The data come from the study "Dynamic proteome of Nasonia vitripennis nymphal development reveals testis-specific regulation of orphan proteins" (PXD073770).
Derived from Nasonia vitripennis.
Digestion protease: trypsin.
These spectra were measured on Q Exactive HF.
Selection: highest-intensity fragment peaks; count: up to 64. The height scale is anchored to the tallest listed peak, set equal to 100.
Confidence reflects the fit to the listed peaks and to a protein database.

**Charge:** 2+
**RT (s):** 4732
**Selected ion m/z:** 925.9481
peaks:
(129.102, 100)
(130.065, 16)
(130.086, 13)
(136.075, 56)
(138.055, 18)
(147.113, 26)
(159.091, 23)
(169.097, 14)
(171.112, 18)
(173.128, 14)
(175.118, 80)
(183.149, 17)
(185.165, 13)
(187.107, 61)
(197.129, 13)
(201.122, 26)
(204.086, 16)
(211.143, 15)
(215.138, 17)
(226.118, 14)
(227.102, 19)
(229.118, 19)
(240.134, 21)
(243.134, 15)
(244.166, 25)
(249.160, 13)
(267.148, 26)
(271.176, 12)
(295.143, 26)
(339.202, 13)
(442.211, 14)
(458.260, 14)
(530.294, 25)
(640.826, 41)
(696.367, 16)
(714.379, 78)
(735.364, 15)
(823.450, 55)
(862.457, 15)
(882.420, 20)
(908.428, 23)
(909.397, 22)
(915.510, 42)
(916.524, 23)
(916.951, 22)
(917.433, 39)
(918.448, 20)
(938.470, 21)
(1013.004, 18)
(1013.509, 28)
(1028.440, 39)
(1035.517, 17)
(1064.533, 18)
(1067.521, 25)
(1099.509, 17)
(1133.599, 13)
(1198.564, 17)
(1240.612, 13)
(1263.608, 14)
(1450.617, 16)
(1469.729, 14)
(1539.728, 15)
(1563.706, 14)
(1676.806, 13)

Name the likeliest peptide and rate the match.
FFFEGREDAMGYIIR, confident, 99%

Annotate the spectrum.
- 136.075: immonium Y
- 175.118: y1
- 267.148: a2
- 271.176: y2-17
- 295.143: b2
- 442.211: b3
- 640.826: y11(2+)
- 823.450: y7
- 916.951: parent-18(2+)
- 917.433: parent-17(2+)
- 938.470: y8
- 1028.440: b8
- 1067.521: y9
- 1263.608: y11-17
- 1450.617: b12
- 1539.728: y13-17
- 1563.706: b13
- 1676.806: b14

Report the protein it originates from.
Uncharacterized protein (A0A7M7Q3P4), residues 940 to 954.

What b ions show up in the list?
b2, b3, b8, b12, b13 and b14.

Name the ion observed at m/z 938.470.
The ion y8 gives the peak at m/z 938.470; it corresponds to the last 8 residues (DAMGYIIR), charge 1+.